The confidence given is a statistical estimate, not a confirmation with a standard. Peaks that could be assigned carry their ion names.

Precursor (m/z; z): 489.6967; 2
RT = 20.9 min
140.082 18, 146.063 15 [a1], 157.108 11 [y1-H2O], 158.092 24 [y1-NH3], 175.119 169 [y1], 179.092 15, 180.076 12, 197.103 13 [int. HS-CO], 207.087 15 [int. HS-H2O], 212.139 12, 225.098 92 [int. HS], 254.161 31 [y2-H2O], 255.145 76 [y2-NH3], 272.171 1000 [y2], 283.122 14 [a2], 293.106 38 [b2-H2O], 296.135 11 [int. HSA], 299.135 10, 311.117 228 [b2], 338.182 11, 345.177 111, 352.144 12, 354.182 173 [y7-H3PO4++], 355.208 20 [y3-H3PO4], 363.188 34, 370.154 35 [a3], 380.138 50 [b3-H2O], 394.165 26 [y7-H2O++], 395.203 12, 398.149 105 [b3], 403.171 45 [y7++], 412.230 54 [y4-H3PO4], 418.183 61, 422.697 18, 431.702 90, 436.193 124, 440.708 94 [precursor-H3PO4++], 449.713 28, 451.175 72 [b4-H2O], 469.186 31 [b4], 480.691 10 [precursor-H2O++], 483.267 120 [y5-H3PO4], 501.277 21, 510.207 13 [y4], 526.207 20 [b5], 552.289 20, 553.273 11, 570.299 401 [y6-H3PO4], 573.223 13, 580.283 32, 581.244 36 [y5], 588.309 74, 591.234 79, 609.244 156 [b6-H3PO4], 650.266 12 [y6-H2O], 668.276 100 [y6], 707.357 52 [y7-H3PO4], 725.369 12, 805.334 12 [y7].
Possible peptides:
- (ac)-MHSAGT(ph)PR (0.99)
PTMs: acetylation on the N-terminus and phosphorylation on T6 | Chemical formula: C36H60N13O15PS | Precursor mass error: -0.2 ppm | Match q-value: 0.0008 | Protein match: Coiled-coil domain-containing protein 9B (CCDC9B, Q6ZUT6) | Taxon: Homo sapiens | Observed mass: 977.379 Da | Order not fixed by the main ion series: none

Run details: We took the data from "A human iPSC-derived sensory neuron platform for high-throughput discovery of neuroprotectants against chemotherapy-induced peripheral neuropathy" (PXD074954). Material from Homo sapiens was analysed. Sample conditions: run type: fraction series; extract: Fe-NTA phosphopeptide enrichment; fraction: 5. Digestion of the proteins employed trypsin. Instrument: Orbitrap Ascend; fragmentation: HCD.